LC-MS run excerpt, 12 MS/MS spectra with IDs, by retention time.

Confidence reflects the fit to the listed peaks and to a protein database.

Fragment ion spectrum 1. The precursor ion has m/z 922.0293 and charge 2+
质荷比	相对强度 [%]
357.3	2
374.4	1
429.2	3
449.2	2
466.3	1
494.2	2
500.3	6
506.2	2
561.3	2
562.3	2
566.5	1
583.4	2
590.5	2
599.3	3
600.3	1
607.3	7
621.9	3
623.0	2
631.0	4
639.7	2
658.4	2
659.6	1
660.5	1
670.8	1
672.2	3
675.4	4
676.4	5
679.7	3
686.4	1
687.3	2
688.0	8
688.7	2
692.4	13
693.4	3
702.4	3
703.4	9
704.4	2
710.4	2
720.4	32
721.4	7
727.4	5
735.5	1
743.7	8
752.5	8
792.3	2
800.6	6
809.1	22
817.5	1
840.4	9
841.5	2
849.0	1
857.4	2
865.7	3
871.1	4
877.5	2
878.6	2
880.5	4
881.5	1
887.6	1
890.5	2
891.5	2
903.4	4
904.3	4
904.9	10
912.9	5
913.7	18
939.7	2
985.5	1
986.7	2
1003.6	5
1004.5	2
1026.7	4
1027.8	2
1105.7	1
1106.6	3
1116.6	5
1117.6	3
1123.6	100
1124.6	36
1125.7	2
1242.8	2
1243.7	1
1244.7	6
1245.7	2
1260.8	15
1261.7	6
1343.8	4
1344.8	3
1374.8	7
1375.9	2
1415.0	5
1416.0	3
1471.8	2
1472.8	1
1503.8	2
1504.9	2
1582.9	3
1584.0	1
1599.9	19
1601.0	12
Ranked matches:
  ILIENHPSVLQVAGQPK [99%]
Calculated monoisotopic mass: 1842.0363 Da; Bond coverage: 15 of 16
Identified fragments: {"y_4": 429.2, "y_5": 500.3, "y_11++": 562.3, "y_6": 599.3, "y_6 iso1": 600.3, "y_12++": 631.0, "y_13++": 688.0, "a_6": 692.4, "b_6-H2O": 702.4, "b_6-NH3": 703.4, "b_6-NH3 iso1": 704.4, "y_7-NH3": 710.4, "b_6": 720.4, "b_6 iso1": 721.4, "y_7": 727.4, "y_14++": 752.5, "y_15++": 809.1, "y_8": 840.4, "y_8 iso1": 841.5, "y_16++": 865.7, "y_9": 939.7, "b_9": 1003.6, "b_9 iso1": 1004.5, "y_10": 1026.7, "y_10 iso1": 1027.8, "y_11-NH3": 1106.6, "b_10": 1116.6, "b_10 iso1": 1117.6, "y_11": 1123.6, "y_11 iso1": 1124.6, "b_11": 1244.7, "b_11 iso1": 1245.7, "y_12": 1260.8, "y_12 iso1": 1261.7, "b_12": 1343.8, "b_12 iso1": 1344.8, "y_13": 1374.8, "y_13 iso1": 1375.9, "b_14": 1471.8, "b_14 iso1": 1472.8, "b_15-NH3": 1582.9, "b_15-NH3 iso1": 1584.0, "b_15": 1599.9, "b_15 iso1": 1601.0}

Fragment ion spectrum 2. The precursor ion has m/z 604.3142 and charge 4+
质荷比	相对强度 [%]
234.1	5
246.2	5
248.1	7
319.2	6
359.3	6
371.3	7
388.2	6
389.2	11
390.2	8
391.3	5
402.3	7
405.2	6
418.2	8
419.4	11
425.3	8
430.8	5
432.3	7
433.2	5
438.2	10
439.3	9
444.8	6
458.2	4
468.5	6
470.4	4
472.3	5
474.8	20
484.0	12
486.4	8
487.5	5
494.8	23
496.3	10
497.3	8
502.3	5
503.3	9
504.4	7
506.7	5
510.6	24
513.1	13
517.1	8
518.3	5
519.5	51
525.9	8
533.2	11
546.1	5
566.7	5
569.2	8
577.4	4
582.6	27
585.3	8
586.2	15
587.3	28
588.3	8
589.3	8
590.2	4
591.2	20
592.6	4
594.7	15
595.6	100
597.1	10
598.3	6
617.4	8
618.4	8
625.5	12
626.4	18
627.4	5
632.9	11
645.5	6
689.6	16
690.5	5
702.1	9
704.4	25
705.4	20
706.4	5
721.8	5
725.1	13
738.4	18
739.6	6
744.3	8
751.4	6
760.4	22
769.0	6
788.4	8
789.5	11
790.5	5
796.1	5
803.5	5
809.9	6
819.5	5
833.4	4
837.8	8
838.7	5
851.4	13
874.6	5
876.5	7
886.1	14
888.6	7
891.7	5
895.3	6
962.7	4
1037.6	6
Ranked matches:
  RIINEPTAAALAFGEDKNPGDSK [99%]
Calculated monoisotopic mass: 2413.2238 Da; Bond coverage: 8 of 22; Organism: Acidithiobacillus caldus
Identified fragments: {"y_2": 234.1, "y_4-NH3": 389.2, "b_9++ or y_14+++": 484.0, "y_5": 503.3, "b_10++": 519.5, "y_11++ or y_18+++": 597.1, "y_6": 617.4, "b_5": 626.4, "b_5 iso1": 627.4, "y_12++": 632.9, "y_13++ or b_20+++": 689.6, "b_14-H2O++": 704.4, "y_14++": 725.1, "y_15++": 760.4, "b_10": 1037.6}

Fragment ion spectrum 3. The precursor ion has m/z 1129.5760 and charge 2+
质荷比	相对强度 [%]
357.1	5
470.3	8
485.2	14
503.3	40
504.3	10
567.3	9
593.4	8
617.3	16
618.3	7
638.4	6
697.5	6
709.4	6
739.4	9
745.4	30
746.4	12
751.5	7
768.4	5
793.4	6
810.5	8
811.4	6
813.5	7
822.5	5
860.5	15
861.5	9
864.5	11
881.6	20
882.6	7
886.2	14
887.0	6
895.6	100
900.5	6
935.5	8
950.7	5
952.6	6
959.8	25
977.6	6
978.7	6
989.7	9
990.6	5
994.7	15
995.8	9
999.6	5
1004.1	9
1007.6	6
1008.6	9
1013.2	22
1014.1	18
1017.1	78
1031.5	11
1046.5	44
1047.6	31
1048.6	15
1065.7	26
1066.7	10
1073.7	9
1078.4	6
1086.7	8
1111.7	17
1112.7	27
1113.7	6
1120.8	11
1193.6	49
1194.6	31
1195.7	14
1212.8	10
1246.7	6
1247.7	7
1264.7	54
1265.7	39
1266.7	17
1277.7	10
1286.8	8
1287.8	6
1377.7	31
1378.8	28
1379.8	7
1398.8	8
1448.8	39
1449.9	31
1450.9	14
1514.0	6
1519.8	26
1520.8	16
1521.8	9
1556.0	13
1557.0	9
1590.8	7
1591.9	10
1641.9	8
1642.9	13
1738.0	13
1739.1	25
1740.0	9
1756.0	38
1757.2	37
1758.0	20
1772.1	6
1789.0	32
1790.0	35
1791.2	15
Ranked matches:
  IINEPTAAALAFGEDKNPGDSK [99%]
Calculated monoisotopic mass: 2257.1226 Da; Bond coverage: 16 of 21; Organism: Acidithiobacillus caldus
Identified fragments: {"b_4": 470.3, "y_5": 503.3, "y_5 iso1": 504.3, "b_5": 567.3, "y_6": 617.3, "y_6 iso1": 618.3, "b_7": 739.4, "y_7": 745.4, "y_7 iso1": 746.4, "y_15-H2O++": 751.5, "b_8-NH3": 793.4, "b_8": 810.5, "y_8": 860.5, "y_8 iso1": 861.5, "b_9-NH3": 864.5, "b_9": 881.6, "b_9 iso1": 882.6, "y_18-H2O++": 886.2, "y_19-H2O++": 950.7, "y_19++": 959.8, "b_10-NH3": 977.6, "y_9": 989.7, "y_9 iso1": 990.6, "b_10": 994.7, "b_10 iso1": 995.8, "y_20-H2O++": 1007.6, "b_20++": 1013.2, "y_10": 1046.5, "y_10 iso1": 1047.6, "b_11": 1065.7, "b_11 iso1": 1066.7, "p-H2O++": 1120.8, "y_11": 1193.6, "y_11 iso1": 1194.6, "b_12": 1212.8, "y_12-H2O": 1246.7, "y_12-NH3": 1247.7, "y_12": 1264.7, "y_12 iso1": 1265.7, "y_13": 1377.7, "y_13 iso1": 1378.8, "b_14": 1398.8, "y_14": 1448.8, "y_14 iso1": 1449.9, "y_15": 1519.8, "y_15 iso1": 1520.8, "y_16": 1590.8, "b_16": 1641.9, "b_17-H2O": 1738.0, "b_17": 1756.0, "b_17 iso1": 1757.2, "y_18": 1789.0, "y_18 iso1": 1790.0}

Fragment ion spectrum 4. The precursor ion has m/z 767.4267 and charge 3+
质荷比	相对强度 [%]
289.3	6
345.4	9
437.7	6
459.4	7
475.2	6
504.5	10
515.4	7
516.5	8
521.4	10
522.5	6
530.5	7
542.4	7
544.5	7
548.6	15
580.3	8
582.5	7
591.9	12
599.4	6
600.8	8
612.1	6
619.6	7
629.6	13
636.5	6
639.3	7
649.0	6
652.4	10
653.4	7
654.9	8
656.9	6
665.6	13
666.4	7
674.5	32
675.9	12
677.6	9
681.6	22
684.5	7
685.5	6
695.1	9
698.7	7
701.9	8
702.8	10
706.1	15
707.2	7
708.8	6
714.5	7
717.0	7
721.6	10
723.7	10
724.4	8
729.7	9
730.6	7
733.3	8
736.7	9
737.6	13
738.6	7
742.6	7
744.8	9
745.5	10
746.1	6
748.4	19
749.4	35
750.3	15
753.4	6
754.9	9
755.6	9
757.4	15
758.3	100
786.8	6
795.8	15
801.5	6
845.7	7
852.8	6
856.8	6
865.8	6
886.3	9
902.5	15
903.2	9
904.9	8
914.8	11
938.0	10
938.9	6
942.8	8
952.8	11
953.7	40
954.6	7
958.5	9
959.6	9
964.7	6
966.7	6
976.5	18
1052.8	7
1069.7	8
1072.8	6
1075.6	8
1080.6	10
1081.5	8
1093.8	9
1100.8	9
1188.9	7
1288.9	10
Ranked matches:
  LALQAVDHSHKFPNIVIQNR [99%]
Calculated monoisotopic mass: 2299.2549 Da; Bond coverage: 10 of 19
Identified fragments: {"y_2": 289.3, "b_11-H2O++": 591.9, "b_11++": 600.8, "y_5": 629.6, "b_12-H2O++ or b_18-H2O+++": 665.6, "b_12++": 674.5, "y_6": 742.6, "y_13++": 795.8, "b_16++": 886.3, "y_15++": 902.5, "y_16++": 938.0, "b_17++": 942.8, "y_8": 953.7, "y_8 iso1": 954.6, "y_9": 1100.8}

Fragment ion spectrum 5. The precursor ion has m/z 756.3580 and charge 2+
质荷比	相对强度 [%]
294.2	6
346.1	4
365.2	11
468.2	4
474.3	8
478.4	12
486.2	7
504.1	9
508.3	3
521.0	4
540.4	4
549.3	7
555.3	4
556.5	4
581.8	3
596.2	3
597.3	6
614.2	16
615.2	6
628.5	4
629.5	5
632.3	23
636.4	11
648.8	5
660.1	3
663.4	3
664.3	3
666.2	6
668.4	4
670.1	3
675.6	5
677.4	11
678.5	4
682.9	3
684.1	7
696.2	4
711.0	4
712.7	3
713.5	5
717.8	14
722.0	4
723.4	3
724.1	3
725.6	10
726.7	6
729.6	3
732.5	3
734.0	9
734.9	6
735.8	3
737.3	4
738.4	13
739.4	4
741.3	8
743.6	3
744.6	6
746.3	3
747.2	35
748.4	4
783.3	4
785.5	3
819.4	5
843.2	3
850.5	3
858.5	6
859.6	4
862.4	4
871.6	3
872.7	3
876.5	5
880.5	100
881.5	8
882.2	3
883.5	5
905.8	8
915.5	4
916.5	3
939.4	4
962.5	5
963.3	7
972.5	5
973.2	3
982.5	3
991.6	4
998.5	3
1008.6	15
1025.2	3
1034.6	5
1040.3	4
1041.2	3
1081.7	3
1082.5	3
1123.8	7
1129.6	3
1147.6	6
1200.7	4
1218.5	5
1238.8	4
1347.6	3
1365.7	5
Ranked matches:
  SADDDQPFSALAFK [99%]
Calculated monoisotopic mass: 1510.6940 Da; Bond coverage: 10 of 13; Organism: Acidithiobacillus caldus
Identified fragments: {"y_2": 294.2, "y_3": 365.2, "y_4": 478.4, "b_5-H2O": 486.2, "b_5": 504.1, "y_5": 549.3, "b_6-H2O": 614.2, "b_6": 632.3, "y_6": 636.4, "y_12++": 677.4, "p-H2O++": 747.2, "y_7": 783.3, "b_8": 876.5, "y_8": 880.5, "y_8 iso1": 881.5, "b_9": 963.3, "y_9": 1008.6, "b_11-H2O": 1129.6, "b_11": 1147.6, "b_12": 1218.5, "b_13-H2O": 1347.6, "b_13": 1365.7}

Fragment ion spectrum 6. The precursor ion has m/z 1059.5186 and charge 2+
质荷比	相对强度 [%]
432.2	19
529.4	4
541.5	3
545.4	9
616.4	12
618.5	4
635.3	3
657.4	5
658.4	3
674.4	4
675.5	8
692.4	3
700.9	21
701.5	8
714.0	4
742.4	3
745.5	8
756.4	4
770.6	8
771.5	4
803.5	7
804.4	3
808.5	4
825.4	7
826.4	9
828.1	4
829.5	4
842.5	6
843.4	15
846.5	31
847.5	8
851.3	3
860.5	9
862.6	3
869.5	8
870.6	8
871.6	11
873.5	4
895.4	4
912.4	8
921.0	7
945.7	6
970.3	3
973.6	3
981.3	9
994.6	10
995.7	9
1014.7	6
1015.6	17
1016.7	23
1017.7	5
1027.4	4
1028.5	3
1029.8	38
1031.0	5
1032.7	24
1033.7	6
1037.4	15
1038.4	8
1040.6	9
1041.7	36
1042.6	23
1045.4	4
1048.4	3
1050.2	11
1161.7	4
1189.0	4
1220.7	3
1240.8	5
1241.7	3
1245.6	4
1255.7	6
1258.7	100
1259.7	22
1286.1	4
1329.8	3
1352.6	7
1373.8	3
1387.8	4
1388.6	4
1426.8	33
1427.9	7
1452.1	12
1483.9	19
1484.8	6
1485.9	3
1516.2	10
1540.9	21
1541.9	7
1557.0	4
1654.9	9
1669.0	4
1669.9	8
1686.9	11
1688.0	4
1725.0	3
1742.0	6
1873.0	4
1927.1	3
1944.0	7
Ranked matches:
  YNVSNGGPAPESVTEAIWAR [99%]
Calculated monoisotopic mass: 2117.0178 Da; Bond coverage: 17 of 19
Identified fragments: {"y_3": 432.2, "y_4": 545.4, "y_5": 616.4, "b_6-NH3": 618.5, "b_6": 635.3, "b_7-H2O": 674.4, "b_7": 692.4, "y_13++": 714.0, "y_6": 745.5, "y_16++": 828.1, "y_7-NH3": 829.5, "b_9-H2O": 842.5, "b_9-NH3": 843.4, "y_7": 846.5, "y_7 iso1": 847.5, "b_9": 860.5, "y_17++": 871.6, "y_8": 945.7, "y_9-NH3": 1015.6, "y_9": 1032.7, "y_9 iso1": 1033.7, "y_10": 1161.7, "y_11-H2O": 1240.8, "b_13-NH3": 1255.7, "y_11": 1258.7, "y_11 iso1": 1259.7, "y_12": 1329.8, "b_14": 1373.8, "y_13": 1426.8, "y_13 iso1": 1427.9, "y_14": 1483.9, "y_15": 1540.9, "y_15 iso1": 1541.9, "y_16": 1654.9, "b_17-H2O": 1669.0, "b_17-NH3": 1669.9, "b_17": 1686.9, "b_17 iso1": 1688.0, "y_17-NH3": 1725.0, "y_17": 1742.0, "b_18": 1873.0, "b_19": 1944.0}

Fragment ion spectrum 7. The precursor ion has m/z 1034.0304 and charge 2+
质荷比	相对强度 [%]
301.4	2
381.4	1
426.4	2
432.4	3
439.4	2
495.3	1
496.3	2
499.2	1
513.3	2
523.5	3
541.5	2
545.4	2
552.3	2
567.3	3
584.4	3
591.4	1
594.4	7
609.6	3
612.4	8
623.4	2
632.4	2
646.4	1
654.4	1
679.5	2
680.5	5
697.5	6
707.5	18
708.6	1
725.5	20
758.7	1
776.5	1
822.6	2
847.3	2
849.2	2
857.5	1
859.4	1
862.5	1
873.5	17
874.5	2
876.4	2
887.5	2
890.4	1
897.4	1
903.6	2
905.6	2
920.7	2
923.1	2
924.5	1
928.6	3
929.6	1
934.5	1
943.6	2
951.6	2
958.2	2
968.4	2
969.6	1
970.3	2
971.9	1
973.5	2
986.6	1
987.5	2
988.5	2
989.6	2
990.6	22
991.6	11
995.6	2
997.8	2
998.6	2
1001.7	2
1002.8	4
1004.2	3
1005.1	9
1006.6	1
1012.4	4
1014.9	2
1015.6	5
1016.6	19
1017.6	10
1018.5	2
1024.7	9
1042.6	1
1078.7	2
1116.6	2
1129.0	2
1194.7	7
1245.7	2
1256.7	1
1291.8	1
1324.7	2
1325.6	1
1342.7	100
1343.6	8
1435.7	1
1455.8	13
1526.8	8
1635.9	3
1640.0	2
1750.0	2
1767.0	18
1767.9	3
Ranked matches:
  AGLGELALPENEPGSSIMPGK [99%]
Calculated monoisotopic mass: 2066.0354 Da; Bond coverage: 7 of 20; Organism: Acidithiobacillus caldus
Identified fragments: {"y_4": 432.4, "b_6-H2O": 523.5, "a_7": 584.4, "b_7-H2O": 594.4, "b_7": 612.4, "a_8": 697.5, "b_8-H2O": 707.5, "b_8-H2O iso1": 708.6, "b_8": 725.5, "y_9": 873.5, "y_9 iso1": 874.5, "y_11": 1116.6, "b_12": 1194.7, "y_13-H2O": 1324.7, "y_13-H2O iso1": 1325.6, "y_13": 1342.7, "y_13 iso1": 1343.6, "y_14": 1455.8, "y_15": 1526.8, "b_17": 1635.9, "b_18-NH3": 1750.0, "b_18": 1767.0, "b_18 iso1": 1767.9}

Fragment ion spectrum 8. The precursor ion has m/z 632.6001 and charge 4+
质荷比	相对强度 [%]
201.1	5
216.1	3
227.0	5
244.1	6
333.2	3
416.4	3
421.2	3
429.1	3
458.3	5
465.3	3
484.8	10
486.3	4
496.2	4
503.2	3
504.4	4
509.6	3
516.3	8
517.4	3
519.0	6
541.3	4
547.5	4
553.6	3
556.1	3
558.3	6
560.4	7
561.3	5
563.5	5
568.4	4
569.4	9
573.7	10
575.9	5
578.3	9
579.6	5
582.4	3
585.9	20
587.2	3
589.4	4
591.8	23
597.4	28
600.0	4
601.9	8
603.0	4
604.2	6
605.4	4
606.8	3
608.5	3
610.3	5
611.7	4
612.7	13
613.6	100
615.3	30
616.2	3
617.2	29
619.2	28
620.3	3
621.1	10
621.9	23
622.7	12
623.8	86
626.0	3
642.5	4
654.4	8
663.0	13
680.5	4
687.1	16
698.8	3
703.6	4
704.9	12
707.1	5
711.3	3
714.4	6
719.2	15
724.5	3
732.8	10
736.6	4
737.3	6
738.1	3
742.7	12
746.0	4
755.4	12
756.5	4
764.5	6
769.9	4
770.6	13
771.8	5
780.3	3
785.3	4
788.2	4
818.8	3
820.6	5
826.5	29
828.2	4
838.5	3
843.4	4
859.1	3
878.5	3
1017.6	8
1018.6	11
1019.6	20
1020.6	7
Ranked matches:
  FHLPLFPTTTIGSFPQTPEIRK [99%]
Calculated monoisotopic mass: 2526.3635 Da; Bond coverage: 5 of 21; Organism: Acidithiobacillus caldus
Identified fragments: {"y_3": 416.4, "y_8++": 484.8, "b_10++": 578.3, "y_16+++": 591.8, "y_5": 642.5, "y_12++": 687.1, "b_6": 755.4, "b_6 iso1": 756.5}

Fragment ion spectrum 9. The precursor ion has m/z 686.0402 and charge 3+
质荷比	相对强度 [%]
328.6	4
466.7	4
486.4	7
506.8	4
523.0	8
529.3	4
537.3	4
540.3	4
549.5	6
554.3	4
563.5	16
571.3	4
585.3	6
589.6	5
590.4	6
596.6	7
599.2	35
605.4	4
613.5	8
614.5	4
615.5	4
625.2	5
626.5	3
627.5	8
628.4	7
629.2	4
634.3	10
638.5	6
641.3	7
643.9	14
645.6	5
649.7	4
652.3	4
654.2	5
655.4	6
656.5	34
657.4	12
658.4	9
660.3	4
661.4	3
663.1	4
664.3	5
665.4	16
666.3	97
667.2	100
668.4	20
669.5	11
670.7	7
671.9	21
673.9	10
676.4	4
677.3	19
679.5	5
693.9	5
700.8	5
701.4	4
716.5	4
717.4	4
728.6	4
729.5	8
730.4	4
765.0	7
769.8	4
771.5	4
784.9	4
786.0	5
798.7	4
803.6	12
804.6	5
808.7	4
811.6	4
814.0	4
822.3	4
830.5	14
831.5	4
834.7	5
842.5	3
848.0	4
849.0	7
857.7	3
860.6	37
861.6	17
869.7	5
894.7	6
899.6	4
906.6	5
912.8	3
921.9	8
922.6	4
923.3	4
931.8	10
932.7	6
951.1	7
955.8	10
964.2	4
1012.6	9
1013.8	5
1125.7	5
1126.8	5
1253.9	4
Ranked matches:
  GVEEALENGIIAGFPVVDVK [99%]
Calculated monoisotopic mass: 2055.0888 Da; Bond coverage: 8 of 19; Organism: Acidithiobacillus caldus
Identified fragments: {"b_5": 486.4, "y_10++": 523.0, "b_11++": 563.5, "b_12++": 599.2, "y_6-H2O": 638.5, "y_6": 656.5, "y_6 iso1": 657.4, "y_7": 803.6, "y_7 iso1": 804.6, "y_8": 860.6, "y_8 iso1": 861.6, "b_9": 899.6, "b_19++": 955.8, "b_10": 1012.6, "b_11": 1125.7}

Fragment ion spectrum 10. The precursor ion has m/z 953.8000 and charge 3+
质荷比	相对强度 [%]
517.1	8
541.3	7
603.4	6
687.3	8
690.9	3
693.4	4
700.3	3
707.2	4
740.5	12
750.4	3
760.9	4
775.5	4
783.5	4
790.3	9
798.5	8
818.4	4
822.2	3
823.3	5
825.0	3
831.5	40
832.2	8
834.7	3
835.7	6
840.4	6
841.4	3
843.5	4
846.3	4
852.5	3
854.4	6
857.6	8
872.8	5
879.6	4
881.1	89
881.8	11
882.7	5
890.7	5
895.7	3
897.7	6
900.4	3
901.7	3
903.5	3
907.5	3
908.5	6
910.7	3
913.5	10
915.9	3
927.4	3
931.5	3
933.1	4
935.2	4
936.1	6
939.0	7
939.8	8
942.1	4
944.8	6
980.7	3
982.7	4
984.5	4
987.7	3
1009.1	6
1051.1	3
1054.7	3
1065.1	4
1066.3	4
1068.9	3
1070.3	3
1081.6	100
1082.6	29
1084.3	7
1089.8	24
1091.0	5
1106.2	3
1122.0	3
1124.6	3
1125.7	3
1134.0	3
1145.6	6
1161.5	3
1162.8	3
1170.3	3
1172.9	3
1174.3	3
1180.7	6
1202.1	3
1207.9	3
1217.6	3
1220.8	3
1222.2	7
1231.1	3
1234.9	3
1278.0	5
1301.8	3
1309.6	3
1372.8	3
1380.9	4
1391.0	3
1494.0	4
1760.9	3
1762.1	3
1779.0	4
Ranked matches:
  TAEDYLGETVTEAVVTVPAYFNDAQR [99%]
Calculated monoisotopic mass: 2858.3610 Da; Bond coverage: 8 of 25; Organism: Acidithiobacillus caldus
Identified fragments: {"y_5": 603.4, "b_6": 693.4, "y_13++ or b_14++": 740.5, "b_15++": 790.3, "b_16-H2O++ or y_15-H2O++": 831.5, "b_8": 879.6, "b_17-H2O++": 881.1, "y_7": 913.5, "y_8": 984.5, "y_9": 1081.6, "y_9 iso1": 1082.6, "y_20++": 1084.3, "b_12": 1309.6, "b_17": 1779.0}

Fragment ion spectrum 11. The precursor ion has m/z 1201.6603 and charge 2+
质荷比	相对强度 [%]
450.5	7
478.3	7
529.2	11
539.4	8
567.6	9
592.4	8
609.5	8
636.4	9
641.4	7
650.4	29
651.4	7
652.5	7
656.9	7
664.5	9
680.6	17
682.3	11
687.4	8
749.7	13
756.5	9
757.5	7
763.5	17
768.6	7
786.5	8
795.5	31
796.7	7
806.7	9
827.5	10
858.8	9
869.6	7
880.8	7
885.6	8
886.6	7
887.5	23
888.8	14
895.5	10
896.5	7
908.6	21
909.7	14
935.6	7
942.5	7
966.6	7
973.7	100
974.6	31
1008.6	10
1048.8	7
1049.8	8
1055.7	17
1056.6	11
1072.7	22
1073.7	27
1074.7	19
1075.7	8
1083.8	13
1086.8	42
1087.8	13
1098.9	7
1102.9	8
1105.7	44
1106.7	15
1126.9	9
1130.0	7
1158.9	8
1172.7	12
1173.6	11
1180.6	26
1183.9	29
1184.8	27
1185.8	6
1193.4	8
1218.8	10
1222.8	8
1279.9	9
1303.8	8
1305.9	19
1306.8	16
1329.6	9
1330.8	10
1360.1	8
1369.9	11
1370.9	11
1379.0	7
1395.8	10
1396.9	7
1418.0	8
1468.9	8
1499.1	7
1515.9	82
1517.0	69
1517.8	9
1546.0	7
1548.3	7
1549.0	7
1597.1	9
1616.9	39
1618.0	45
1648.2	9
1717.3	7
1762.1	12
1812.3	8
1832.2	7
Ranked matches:
  DVLLMDVTPLSLGIETLGGVMTK [99%]
Calculated monoisotopic mass: 2401.2848 Da; Bond coverage: 10 of 22; Organism: Acidithiobacillus caldus
Identified fragments: {"y_4": 478.3, "y_6": 592.4, "b_6": 687.4, "b_7": 786.5, "y_17++": 858.8, "b_8-H2O": 869.6, "b_8": 887.5, "y_9": 935.6, "b_9-H2O": 966.6, "y_10": 1048.8, "y_11": 1105.7, "y_11 iso1": 1106.7, "y_12": 1218.8, "b_12-H2O": 1279.9, "y_13": 1305.9, "y_13 iso1": 1306.8, "y_15": 1515.9, "y_15 iso1": 1517.0, "y_16": 1616.9, "y_16 iso1": 1618.0}

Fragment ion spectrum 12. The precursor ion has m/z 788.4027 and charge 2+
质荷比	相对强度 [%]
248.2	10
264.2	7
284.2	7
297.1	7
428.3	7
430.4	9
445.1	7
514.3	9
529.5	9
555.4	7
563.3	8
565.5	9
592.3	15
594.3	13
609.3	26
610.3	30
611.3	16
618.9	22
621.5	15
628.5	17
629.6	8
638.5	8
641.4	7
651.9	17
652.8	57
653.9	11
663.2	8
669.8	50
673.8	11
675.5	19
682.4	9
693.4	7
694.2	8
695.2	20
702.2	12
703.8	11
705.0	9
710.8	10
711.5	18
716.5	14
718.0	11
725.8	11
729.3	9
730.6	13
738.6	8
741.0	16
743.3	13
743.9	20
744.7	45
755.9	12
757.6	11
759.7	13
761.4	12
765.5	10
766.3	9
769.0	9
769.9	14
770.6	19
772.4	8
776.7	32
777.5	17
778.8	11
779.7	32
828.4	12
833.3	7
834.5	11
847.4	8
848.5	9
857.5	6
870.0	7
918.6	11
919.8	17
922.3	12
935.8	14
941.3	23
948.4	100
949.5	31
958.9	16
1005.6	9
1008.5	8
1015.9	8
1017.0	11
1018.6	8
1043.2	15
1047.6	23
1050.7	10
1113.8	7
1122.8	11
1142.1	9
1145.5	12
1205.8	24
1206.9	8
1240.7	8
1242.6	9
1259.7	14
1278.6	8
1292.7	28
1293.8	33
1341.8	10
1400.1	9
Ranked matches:
  SPVSGTVTATNEDVAK [99%]
Calculated monoisotopic mass: 1574.7788 Da; Bond coverage: 8 of 15; Organism: Acidithiobacillus caldus
Identified fragments: {"b_3": 284.2, "b_5": 428.3, "b_6": 529.5, "b_7": 628.5, "b_7 iso1": 629.6, "y_6": 675.5, "b_8-H2O": 711.5, "y_7": 776.7, "y_7 iso1": 777.5, "p-H2O++": 779.7, "y_10": 1047.6, "y_12": 1205.8, "y_12 iso1": 1206.9, "b_13": 1259.7, "y_13": 1292.7, "b_14-NH3": 1341.8}

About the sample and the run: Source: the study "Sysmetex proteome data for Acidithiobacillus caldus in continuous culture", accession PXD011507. The material is from Acidithiobacillus caldus. Reference proteome of the acidophilic sulfur-oxidising bacterium Acidithiobacillus caldus grown axenically in continuous culture, part of a biomining project studying planktonic and biofilm cells of single and mixed acidophile cultures on chalcopyrite. Experimental condition: strain: DSM 8584; genome: GCF_000175575.2; setting: axenic continuous culture, 38 °C; medium: Mackintosh basal salt medium with 5 mM potassium tetrathionate, pH 2.0. Digestion enzyme: trypsin. Precursors were fragmented using CID; instrument: LTQ Orbitrap Elite. Low-resolution MS/MS; allow 0.5 m/z on fragment masses.